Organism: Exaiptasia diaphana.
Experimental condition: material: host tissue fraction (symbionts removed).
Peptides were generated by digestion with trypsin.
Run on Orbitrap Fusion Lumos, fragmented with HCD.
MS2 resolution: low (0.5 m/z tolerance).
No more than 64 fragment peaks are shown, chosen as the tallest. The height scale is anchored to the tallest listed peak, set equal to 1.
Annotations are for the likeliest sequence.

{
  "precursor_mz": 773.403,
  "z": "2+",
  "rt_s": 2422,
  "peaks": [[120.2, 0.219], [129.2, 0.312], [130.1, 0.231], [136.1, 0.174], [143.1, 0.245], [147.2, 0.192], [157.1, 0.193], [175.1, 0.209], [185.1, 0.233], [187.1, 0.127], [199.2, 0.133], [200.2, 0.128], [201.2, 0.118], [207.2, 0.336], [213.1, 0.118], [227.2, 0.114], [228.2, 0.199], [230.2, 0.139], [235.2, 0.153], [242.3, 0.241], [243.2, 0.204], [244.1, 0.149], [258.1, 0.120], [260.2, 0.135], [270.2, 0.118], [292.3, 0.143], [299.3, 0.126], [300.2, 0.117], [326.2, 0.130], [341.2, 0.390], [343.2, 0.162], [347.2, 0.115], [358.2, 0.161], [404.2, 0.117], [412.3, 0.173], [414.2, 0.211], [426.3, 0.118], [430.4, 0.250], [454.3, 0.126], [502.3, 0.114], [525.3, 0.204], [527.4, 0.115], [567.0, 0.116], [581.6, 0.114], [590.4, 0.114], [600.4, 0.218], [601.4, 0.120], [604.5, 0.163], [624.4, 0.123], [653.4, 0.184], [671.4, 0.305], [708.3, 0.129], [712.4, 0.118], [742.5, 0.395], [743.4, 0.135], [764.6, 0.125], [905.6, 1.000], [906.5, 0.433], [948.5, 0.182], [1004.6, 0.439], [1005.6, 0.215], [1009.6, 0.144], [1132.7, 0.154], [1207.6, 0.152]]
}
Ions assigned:
* 175.1 = y1 +R
* 343.2 = y3 +PA
* 430.4 = y4 +S
* 600.4 = y6 +AV
* 671.4 = y7 +A
* 742.5 = y8 +A
* 905.6 = y9 +Y
* 1004.6 = y10 +V
* 1132.7 = y11 +Q
* 567.0 = y11++
* 185.1 = b2 +AL
* 300.2 = b3 +D
* 414.2 = b4 +N
* 228.2 = y2-H2O
* 326.2 = y3-NH3
* 412.3 = y4-H2O
* 653.4 = y7-H2O
* 525.3 = b5-NH3
* 157.1 = y1-H2O or a2
* 764.6 = parent-H2O++
* 136.1 = Imm-Y
* 743.4 = y8 M+1
* 906.5 = y9 M+1
* 1005.6 = y10 M+1
Proposed peptide: ALDNQVYAAAVSPAR (prob. 99%)
Monoisotopic mass: 1544.7947 Da | Intensity explained: 48% | Cleavages seen: 11 of 14 | Source protein: omega-amidase (A0A913WRT9) | Taxon: Exaiptasia diaphana | Observed mass: 1544.791 Da | Residues whose order the peaks leave open: A1-L2, A10-V11, P13-A14